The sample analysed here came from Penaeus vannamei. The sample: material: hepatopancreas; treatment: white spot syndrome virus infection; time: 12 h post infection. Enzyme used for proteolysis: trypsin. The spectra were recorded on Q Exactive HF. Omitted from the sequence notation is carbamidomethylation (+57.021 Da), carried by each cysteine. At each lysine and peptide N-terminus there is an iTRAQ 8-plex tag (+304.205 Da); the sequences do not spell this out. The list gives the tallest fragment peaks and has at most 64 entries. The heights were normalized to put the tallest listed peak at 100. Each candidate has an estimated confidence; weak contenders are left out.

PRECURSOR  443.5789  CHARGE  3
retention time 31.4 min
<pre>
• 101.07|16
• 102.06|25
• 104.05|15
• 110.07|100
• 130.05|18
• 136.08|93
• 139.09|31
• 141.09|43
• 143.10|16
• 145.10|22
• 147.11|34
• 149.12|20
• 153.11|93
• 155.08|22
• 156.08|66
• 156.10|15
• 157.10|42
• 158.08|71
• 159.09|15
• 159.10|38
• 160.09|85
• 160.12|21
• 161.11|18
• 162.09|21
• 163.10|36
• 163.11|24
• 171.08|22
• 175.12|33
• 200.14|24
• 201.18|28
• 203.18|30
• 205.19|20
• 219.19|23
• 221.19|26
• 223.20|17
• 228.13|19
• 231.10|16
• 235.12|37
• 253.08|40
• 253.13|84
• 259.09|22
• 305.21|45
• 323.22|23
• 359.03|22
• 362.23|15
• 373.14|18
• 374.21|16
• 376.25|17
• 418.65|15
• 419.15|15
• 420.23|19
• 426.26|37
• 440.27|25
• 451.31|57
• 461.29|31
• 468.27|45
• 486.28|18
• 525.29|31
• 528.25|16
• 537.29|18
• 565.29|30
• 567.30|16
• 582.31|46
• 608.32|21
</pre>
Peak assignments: 156.08: y_1 +H | 253.13: y_2 +P | 374.21: y_7++ | 468.27: b_1 +Y | 582.31: b_2 +N | 235.12: y_2-H2O | 565.29: b_2-NH3 | 440.27: a_1 | 101.07: imm(Q) | 110.07: imm(H) | 136.08: imm(Y)
Best candidate: YNPGVLQPH
Probability correct: 95%
Competing matches: none found
PTMs: only the fixed ones
Formula: C54[13C]7H93N16[15N]O16
Precursor error: -3.2 ppm
Share of listed intensity explained: 27%
Backbone bonds with an ion: 4 of 8
Measured neutral mass: 1327.715 Da
Order not fixed by the main ion series: P3-Q7